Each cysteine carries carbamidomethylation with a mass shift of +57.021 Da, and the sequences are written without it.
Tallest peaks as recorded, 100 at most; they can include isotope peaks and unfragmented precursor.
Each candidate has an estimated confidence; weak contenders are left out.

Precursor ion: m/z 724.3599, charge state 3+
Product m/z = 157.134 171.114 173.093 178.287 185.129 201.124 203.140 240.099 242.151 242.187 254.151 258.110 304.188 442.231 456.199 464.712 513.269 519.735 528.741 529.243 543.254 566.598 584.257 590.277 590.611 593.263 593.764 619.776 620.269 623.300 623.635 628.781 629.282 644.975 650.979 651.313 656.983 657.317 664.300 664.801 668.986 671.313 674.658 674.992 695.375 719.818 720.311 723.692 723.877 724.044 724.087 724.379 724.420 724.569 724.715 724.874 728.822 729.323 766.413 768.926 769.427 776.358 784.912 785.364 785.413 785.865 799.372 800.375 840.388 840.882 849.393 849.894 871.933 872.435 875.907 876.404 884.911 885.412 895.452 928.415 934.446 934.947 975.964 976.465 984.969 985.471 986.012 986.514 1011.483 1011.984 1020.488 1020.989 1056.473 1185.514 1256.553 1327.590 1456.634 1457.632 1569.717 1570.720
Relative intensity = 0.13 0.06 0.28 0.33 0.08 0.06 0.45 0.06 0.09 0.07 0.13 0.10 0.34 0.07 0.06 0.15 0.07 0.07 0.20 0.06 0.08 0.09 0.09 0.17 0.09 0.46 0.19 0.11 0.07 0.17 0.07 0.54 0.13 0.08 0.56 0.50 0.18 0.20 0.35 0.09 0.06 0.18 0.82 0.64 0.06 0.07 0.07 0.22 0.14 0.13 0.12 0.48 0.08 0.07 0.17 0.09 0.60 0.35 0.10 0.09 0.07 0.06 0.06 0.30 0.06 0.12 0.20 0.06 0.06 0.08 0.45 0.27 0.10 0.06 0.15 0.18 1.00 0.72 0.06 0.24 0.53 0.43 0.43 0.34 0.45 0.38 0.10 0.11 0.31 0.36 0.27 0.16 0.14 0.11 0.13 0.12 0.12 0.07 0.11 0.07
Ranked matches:
#1 ERQEQQEQEAAELQAVTAI (98%)
Modified residues: none; Precursor mass error: +3.5 ppm; Explained intensity: 67%; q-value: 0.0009; Precursor neutral mass: 2170.058 Da; Order not shown by the fragments: E1-E4
Explained peaks: 884.911 b15^2+, 885.412 b15^2+ 13C, 728.822 b12^2+, 628.781 b10^2+, 934.446 b16^2+, 593.263 b9^2+, 849.393 b14^2+, 203.140 y2, 984.969 b17^2+, 934.947 b16^2+ 13C, 975.964 b17-18^2+, 985.471 b17^2+ 13C, 1011.984 b18-18^2+ 13C, 664.300 b11^2+, 729.323 b12^2+ 13C, 304.188 y3, 976.465 b17-18^2+ 13C, 1011.483 b18-18^2+, 785.364 b13^2+, 173.093 internal-TA, 849.894 b14^2+ 13C, 1020.488 b18^2+, 928.415 b7, 799.372 b6, 528.741 b8^2+, 593.764 b9^2+ 13C, 876.404 b15-17^2+, 671.313 b5, 1020.989 b18^2+ 13C, 464.712 b7^2+, 875.907 b15-18^2+, 1056.473 b8, 629.282 b10^2+ 13C, 1256.553 b10, 1327.590 b11, 1456.634 b12, 785.865 b13^2+ 13C, 619.776 b10-18^2+, 1185.514 b9, 1569.717 b13, 258.110 internal-QE, 664.801 b11^2+ 13C, 584.257 b9-18^2+, 242.151 internal-LQ, 185.129 y2-18, 543.254 b4, 840.882 b14-17^2+, 1457.632 b12 13C, 519.735 b8-18^2+, 719.818 b12-18^2+, 620.269 b10-17^2+, 1570.720 b13 13C, 442.231 internal-AELQ, 456.199 b7-17^2+, 240.099 internal-QE-18, 840.388 b14-18^2+, 800.375 b6 13C, 171.114 internal-AV, 776.358 b13-18^2+, 201.124 internal-VT, 529.243 b8^2+ 13C

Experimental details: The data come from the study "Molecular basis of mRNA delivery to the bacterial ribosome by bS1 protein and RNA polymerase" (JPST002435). The sample originates from Escherichia coli. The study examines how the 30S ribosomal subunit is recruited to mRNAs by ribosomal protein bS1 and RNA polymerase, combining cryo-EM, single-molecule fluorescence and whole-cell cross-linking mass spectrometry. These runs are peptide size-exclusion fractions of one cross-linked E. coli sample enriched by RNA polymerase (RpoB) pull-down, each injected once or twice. Sample details: fraction: peptide SEC fraction 8. Proteins were proteolysed with trypsin. The fragmentation method was HCD, and the measurements were made on Orbitrap Fusion Lumos.